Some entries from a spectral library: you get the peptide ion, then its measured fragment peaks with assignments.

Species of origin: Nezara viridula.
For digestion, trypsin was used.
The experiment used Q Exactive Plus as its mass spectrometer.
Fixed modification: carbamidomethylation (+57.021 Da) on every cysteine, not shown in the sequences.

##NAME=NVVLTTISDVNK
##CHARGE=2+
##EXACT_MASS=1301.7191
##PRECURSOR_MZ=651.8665
#Ion m/z | rel_int | ion
120.081 | 7 | 
127.087 | 4 | 
129.102 | 8 | y1-H2O
130.086 | 2 | y1-NH3
136.076 | 2 | 
141.102 | 7 | 
147.113 | 3 | y1
169.097 | 9 | 
175.119 | 2 | 
185.165 | 8 | VL-CO internal
186.124 | 100 | a2
199.143 | 2 | VV internal
201.123 | 2 | IS internal
213.160 | 5 | VL internal
214.118 | 78 | b2
226.119 | 2 | 
227.102 | 2 | 
242.150 | 2 | 
244.129 | 2 | y2-NH3
244.165 | 4 | 
254.150 | 2 | 
261.156 | 10 | y2
285.192 | 4 | a3
295.178 | 2 | b3-H2O
296.160 | 3 | b3-NH3
298.177 | 2 | 
313.187 | 52 | b3
320.124 | 2 | 
327.203 | 2 | 
341.218 | 4 | 
360.224 | 7 | y3
397.247 | 2 | 
426.272 | 5 | b4
475.251 | 8 | y4
518.245 | 2 | 
527.313 | 3 | b5
532.256 | 5 | 
536.307 | 3 | y10-H2O++
562.283 | 20 | y5
581.295 | 2 | 
592.343 | 2 | 
595.299 | 5 | 
599.303 | 3 | 
610.356 | 2 | b6-H2O
616.331 | 2 | 
617.315 | 2 | 
641.857 | 2 | 
675.366 | 11 | y6
699.382 | 4 | 
712.388 | 3 | 
730.404 | 3 | 
752.331 | 3 | 
776.414 | 18 | y7
829.463 | 2 | 
859.442 | 2 | 
877.462 | 42 | y8
947.475 | 2 | 
963.485 | 2 | 
972.533 | 4 | y9-H2O
990.545 | 45 | y9
1071.601 | 3 | y10-H2O
1089.614 | 45 | y10
1092.535 | 2 | 
1198.666 | 2 | 
Estimated probability: 99%

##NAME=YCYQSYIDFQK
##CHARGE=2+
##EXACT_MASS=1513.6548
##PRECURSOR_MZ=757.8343
#Ion m/z | rel_int | ion
110.071 | 5 | 
120.081 | 6 | imm. F
129.102 | 10 | y1-H2O
130.086 | 4 | y1-NH3
133.042 | 5 | imm. C(cam)
136.075 | 100 | imm. Y
147.112 | 8 | y1
171.149 | 4 | 
175.119 | 3 | 
181.097 | 62 | 
199.143 | 10 | 
199.180 | 2 | 
207.112 | 7 | 
216.097 | 2 | QS internal
227.174 | 3 | 
233.092 | 4 | SY-H2O internal
240.134 | 2 | 
249.159 | 5 | 
251.103 | 3 | SY internal
257.160 | 3 | y2-H2O
258.143 | 7 | y2-NH3
275.170 | 8 | y2
276.133 | 4 | FQ internal
292.128 | 7 | YQ internal
296.105 | 26 | a2
299.061 | 4 | 
307.074 | 14 | 
312.227 | 11 | 
324.100 | 58 | b2
379.160 | 4 | YQS internal
396.153 | 10 | 
422.238 | 18 | y3
449.235 | 2 | 
452.156 | 7 | CYQ internal
487.163 | 5 | b3
514.294 | 6 | 
524.212 | 4 | 
537.265 | 27 | y4
588.308 | 11 | 
650.350 | 11 | y5
653.323 | 11 | 
667.793 | 2 | y10-NH3++
703.338 | 2 | 
752.396 | 8 | 
813.411 | 15 | y6
843.473 | 3 | 
865.470 | 4 | 
900.444 | 38 | y7
979.329 | 3 | 
980.499 | 2 | 
986.520 | 4 | 
987.521 | 6 | 
1010.482 | 4 | y8-H2O
1011.475 | 16 | y8-NH3
1028.498 | 12 | y8
1087.562 | 4 | 
1088.575 | 14 | 
1156.527 | 4 | 
1174.541 | 3 | y9-NH3
1191.565 | 41 | y9
1193.554 | 4 | 
1201.674 | 2 | 
1291.480 | 2 | 
1351.578 | 4 | 
Estimated probability: 99%